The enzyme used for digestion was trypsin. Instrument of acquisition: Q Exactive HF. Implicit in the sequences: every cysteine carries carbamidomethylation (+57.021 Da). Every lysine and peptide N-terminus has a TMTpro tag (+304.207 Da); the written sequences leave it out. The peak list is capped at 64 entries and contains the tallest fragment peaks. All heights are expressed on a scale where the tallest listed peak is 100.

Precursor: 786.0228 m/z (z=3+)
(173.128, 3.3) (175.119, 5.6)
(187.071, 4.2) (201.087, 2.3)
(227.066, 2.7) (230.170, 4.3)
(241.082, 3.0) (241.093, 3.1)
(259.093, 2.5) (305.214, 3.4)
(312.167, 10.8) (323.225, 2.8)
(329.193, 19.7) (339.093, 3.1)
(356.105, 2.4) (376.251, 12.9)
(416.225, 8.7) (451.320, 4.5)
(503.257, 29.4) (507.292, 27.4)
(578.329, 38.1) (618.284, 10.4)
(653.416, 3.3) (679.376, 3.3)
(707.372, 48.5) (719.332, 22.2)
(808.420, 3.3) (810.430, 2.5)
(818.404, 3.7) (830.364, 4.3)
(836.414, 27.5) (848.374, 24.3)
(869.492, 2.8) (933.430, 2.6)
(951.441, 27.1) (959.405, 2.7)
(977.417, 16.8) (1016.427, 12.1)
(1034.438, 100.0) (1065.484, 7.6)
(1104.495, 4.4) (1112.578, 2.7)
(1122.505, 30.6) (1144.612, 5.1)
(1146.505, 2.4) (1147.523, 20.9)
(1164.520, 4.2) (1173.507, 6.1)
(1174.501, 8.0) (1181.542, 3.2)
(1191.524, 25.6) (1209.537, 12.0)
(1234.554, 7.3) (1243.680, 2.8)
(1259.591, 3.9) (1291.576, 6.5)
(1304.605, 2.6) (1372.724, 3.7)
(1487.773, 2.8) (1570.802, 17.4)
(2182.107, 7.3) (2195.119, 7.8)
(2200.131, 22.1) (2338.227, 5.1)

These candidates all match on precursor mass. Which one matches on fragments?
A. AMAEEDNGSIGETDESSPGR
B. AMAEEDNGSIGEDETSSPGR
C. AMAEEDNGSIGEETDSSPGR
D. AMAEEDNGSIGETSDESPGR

Candidate C. Ion types: b and y; matched: 19 for A, 19 for B, 21 for C and 18 for D.

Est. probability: 0.99
Peak assignments:
mz,ion
1034.438,y10
707.372,b4
578.329,b3
1122.505,b8
503.257,y5
836.414,b5
507.292,b2
951.441,b6
1191.524,b9-H2O
848.374,y8
719.332,y7
1147.523,y11
329.193,y3
977.417,y9
376.251,b1
1016.427,y10-H2O
1209.537,b9
312.167,y3-NH3
618.284,y6
416.225,y4
1065.484,b7
1234.554,y12
1291.576,y13
175.119,y1
1104.495,b8-H2O
830.364,y8-H2O
187.071,GE internal
818.404,b5-H2O
305.214,whole tag
679.376,a4
808.420,a5
1181.542,a9
241.082,EE-H2O internal
959.405,y9-H2O
1304.605,b10-H2O
933.430,b6-H2O
259.093,EE internal
201.087,AE internal